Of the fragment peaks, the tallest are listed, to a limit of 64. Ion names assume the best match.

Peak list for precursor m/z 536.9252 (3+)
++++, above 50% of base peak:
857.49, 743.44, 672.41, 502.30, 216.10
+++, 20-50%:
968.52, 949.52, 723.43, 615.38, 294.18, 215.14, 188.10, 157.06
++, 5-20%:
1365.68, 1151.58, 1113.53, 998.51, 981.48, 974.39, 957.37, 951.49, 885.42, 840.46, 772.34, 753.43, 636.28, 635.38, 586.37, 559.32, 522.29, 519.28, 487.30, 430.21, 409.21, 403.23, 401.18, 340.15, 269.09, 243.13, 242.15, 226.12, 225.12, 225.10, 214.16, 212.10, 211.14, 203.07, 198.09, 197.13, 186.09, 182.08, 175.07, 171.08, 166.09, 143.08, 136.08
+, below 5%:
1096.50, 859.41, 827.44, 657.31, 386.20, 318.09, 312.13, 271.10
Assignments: y1 (166.09); y2 (294.18); y3 (409.21); y4 (522.29); y5 (635.38); b2 (203.07); b3 (318.09); b9 (974.39); b9-17 (957.37); a2 (175.07)
Candidate peptides:
1. SDDNSRNGQILDKF | 0.90
Intensity explained: 11%
Precursor neutral mass: 1607.754 Da
Order not fixed by the main ion series: S1-D2, N4-Q9

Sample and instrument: Organism of origin: Caenorhabditis elegans. Recorded for this sample: strain: syp-4::ha(ie29); gfp::cosa-1(meIs8); genotype: HA-tagged SYP-4, GFP-tagged COSA-1; material: meiotic nuclei from germline; time: young adult (48 hours after L1); medium: peptone-enriched nematode growth medium with E. coli OP50; treatment: bait: anti-HA antibody (SYP-4::HA); extract: anti-HA immunoprecipitation, in-gel digestion. The proteins underwent chymotrypsin digestion.